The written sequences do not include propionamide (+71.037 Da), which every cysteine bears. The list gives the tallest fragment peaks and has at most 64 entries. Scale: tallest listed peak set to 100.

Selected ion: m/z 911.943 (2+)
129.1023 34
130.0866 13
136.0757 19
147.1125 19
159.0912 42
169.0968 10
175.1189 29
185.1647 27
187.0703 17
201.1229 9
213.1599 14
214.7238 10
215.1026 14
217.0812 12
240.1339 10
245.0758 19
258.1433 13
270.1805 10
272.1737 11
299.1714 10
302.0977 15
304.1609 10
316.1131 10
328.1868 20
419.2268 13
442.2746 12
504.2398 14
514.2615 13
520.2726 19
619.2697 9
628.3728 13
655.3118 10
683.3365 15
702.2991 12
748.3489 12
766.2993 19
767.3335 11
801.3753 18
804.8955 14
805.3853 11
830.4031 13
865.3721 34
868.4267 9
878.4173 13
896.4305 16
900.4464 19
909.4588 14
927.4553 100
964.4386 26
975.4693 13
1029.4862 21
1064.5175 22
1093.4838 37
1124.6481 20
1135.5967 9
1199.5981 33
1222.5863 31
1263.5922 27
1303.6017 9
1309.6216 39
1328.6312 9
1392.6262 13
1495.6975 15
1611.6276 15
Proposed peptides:
1) VDIWSGTHPFYTGSQK	0.99
Modified residues: none; Elemental formula: C84H119N21O25; Monoisotopic mass: 1821.8686 Da; Explained intensity: 47%; Bond coverage: 11 of 15; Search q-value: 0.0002; Precursor neutral mass: 1821.871 Da; Residues the ladder does not order: V1-D2, G6-T7, G13-Q15
Ion assignments: y1-H2O (129.10), y1-NH3 (130.09), imm(Y) (136.08), y1 (147.11), imm(W) (159.09), b2 (215.10), y2-NH3 (258.14), b3 (328.19), y4 (419.23), b4 (514.26), y5 (520.27), y12²⁺ (655.31), y6 (683.34), y13²⁺ (748.35), y14²⁺ (804.90), y7 (830.40), a8 (868.43), b8-H2O (878.42), b8 (896.43), y8 (927.46), b9-H2O (975.47), y9 (1064.52), y11 (1222.59), b11 (1303.60), y12 (1309.62), y13 (1495.70)

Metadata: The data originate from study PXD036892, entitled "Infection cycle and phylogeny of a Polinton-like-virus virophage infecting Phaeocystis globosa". Experimental condition: method: Q Exactive HF. The protease used was trypsin. Fragmentation was carried out by HCD.